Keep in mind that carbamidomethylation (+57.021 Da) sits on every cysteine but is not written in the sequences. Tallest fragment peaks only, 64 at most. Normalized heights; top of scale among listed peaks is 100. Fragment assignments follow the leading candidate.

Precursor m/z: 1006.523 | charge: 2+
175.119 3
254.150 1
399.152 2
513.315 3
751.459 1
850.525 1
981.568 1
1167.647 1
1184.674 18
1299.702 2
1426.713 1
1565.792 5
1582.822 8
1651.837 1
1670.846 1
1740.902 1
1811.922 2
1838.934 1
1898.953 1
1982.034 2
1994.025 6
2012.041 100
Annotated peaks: 175.119 [y1]; 513.315 [y4]; 1184.674 [y9]; 1299.702 [y10]; 1582.822 [y13]; 1740.902 [y15]; 1811.922 [y16]; 1898.953 [y17]; 751.459 [y6-NH3]; 850.525 [y7-NH3]; 981.568 [y8-NH3]; 1167.647 [y9-NH3]; 1565.792 [y13-NH3]; 1651.837 [y14-H2O]; 254.150 [b3-H2O]; 2012.041 [precursor]; 399.152 [internal PGED]
Best match: ISAASPGEDWMVVRPLQR
Assignment confidence: 0.90
Mods: none | Molecular formula: C88H142N26O26S | Theoretical neutral mass: 2011.0309 Da | Matched intensity: 93% | Source protein: Glucosamine 6-phosphate N-acetyltransferase (LOC113498931, A0A7E5W302) | Residues: 39-56 | Species: Trichoplusia ni | Precursor neutral mass: 2011.031 Da

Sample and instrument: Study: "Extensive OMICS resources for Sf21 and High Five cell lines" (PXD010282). Species in the dataset: Spodoptera frugiperda and Trichoplusia ni. Experimental condition: strain: High Five; material: cells; extract: tryptic peptides, high pH reversed-phase prefractionated; method: MaxQuant Andromeda peak list, HCD FTMS. The proteins were cleaved with trypsin. Peaks come from MaxQuant's processed lists, in which most multiply charged fragments are given as 1+.